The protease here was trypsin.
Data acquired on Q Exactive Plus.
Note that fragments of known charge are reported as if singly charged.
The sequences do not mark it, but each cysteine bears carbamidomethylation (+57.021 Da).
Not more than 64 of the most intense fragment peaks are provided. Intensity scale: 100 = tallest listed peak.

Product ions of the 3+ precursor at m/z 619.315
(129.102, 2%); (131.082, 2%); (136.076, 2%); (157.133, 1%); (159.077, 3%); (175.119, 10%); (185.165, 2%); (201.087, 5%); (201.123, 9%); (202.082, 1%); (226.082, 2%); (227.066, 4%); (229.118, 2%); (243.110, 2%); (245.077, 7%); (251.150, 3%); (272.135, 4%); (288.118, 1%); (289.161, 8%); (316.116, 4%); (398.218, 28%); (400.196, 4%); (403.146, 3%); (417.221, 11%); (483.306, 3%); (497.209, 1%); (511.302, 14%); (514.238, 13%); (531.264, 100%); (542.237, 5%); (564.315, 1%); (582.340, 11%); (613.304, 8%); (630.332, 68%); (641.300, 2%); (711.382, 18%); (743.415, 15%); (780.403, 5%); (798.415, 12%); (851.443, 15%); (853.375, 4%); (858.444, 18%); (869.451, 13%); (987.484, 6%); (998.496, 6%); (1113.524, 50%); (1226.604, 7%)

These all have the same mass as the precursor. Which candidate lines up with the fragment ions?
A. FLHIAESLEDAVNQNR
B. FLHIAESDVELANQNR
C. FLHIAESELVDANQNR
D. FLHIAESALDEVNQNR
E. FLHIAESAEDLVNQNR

Candidate E: FLHIAESAEDLVNQNR. Per candidate, the matched b and y ions number 11 for A, 9 for B, 9 for C, 13 for D and 17 for E.

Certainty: 0.99
Ions assigned: SA-CO internal at 131.082, SA internal at 159.077, y1 at 175.119, AE internal at 201.087, DL-CO internal at 201.123, ED-H2O internal at 227.066, DL internal at 229.118, NQ internal at 243.110, ED internal at 245.077, LH internal at 251.150, y2-NH3 at 272.135, AES internal at 288.118, y2 at 289.161, AED internal at 316.116, b3 at 398.218, y3-NH3 at 400.196, SAED internal at 403.146, y3 at 417.221, a4 at 483.306, b4 at 511.302, y4-NH3 at 514.238, y4 at 531.264, b5 at 582.340, y5 at 630.332, b6 at 711.382, y6 at 743.415, b7-H2O at 780.403, b7 at 798.415, b8-H2O at 851.443, y7 at 858.444, b8 at 869.451, y8 at 987.484, b9 at 998.496, b10 at 1113.524, b11 at 1226.604